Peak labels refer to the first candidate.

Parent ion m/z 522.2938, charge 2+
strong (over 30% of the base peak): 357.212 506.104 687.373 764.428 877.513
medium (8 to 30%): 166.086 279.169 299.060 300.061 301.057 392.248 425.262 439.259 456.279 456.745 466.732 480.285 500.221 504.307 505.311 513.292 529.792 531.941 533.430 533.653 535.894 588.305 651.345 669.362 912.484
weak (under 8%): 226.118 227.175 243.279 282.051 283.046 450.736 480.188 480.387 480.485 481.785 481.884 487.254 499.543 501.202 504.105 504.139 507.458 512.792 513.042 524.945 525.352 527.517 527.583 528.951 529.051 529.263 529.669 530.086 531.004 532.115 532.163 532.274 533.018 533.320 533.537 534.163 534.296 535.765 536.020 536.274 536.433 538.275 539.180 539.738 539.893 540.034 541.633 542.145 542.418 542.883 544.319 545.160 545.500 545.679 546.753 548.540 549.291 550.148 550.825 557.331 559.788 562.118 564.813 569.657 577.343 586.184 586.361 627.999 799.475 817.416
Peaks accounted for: 357.21 y3 | 456.28 y4 | 557.33 y5 | 817.42 y7 | 227.18 b2 | 487.25 b4 | 588.31 b5 | 687.37 b6 | 912.48 b8 | 439.26 y4-NH3 | 669.36 b6-H2O | 513.29 p-H2O++
Match: IIMETVPQL (confidence 0.99)
Modified residues: none
Chemical formula: C47H82N10O14S
Calculated monoisotopic mass: 1042.5733 Da
Mass error: -0.2 ppm
Cleavages seen: 5 of 8
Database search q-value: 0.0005
Protein: Dedicator of cytokinesis protein 7 (DOCK7, Q96N67)
Location: 1248-1256
Organism: Homo sapiens
Precursor neutral mass: 1042.573 Da
Order taken from the database: M3-E4, P7-Q8

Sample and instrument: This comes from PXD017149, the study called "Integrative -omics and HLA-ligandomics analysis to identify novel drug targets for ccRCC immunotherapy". Sample origin: Homo sapiens. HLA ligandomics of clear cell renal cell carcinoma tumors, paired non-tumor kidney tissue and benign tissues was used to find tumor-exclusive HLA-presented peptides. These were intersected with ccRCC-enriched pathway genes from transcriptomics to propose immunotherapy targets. Conditions of this sample: material: tumor tissue; clinical group: clear cell renal cell carcinoma; extract: HLA class I peptides (W6/32 immunoprecipitation). The peptides were analyzed without enzymatic digestion. These are CID spectra acquired on LTQ Orbitrap.